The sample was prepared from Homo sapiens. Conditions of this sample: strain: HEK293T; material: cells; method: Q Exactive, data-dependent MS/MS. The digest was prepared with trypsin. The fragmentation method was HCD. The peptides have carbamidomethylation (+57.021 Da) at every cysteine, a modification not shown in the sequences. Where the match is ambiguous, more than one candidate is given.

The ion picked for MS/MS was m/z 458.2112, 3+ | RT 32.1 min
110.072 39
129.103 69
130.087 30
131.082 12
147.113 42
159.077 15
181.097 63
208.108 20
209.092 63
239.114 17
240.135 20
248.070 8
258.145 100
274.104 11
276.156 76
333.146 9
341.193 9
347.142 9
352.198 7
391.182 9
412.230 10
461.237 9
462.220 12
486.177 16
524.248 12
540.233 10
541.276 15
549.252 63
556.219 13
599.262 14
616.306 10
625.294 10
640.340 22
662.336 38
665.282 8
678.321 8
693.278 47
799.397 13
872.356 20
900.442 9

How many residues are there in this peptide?
Peptide length = 12 residues.

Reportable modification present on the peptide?
No modification to report.

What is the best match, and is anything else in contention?
QPSCTHISADEK 0.99

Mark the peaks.
y2-H2O = 258.145, y2 = 276.156, y1-H2O = 129.103, y5 = 549.252, b2-NH3 = 209.092, b6-H2O = 693.278, y1 = 147.113, imm H = 110.072, y6 = 662.336, y1-NH3 = 130.087, b2-H2O = 208.108, internal TH = 239.114, internal SCTH = 486.177, internal SA = 159.077, y7 = 799.397, b5-H2O = 556.219, internal SA-CO = 131.082, y4 = 462.220, internal SAD = 274.104, b10-H2O^2+ = 540.233, y3 = 391.182, y8 = 900.442, b6-H2O^2+ = 347.142, internal SC = 248.070, internal THI = 352.198

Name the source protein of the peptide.
MAX gene-associated protein (MGA, Q8IWI9), residues 2379 to 2390.